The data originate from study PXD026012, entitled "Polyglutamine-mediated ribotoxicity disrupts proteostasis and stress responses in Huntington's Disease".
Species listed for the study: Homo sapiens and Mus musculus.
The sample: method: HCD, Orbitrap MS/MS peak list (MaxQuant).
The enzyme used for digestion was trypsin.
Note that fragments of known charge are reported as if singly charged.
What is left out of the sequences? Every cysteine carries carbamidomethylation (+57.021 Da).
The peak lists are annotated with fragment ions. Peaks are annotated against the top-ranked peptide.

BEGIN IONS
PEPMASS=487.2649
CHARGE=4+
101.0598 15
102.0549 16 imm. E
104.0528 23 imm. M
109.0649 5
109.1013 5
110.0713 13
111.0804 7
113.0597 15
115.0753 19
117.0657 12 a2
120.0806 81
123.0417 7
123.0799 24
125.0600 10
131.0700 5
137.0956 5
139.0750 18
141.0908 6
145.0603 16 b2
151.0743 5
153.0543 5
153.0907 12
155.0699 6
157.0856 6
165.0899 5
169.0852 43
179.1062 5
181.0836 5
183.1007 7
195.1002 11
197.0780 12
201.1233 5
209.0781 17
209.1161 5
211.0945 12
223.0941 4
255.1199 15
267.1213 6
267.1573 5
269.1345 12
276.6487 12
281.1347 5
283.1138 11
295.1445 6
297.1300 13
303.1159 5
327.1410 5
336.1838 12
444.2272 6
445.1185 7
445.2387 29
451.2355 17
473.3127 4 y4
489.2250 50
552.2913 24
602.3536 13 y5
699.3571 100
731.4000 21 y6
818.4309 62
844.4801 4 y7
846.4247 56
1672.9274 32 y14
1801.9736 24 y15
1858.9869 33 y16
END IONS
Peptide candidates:
1) SGETVRLMDLLEEGLKR [probable, 90%]
PTMs: none
Formula: C82H144N24O28S
Calculated mass: 1945.0303 Da
Precursor error: +0.1 ppm
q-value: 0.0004
Protein: Arginine--tRNA ligase, cytoplasmic (Rars1, Q9D0I9)
Residues: 456-472
Organism: Mus musculus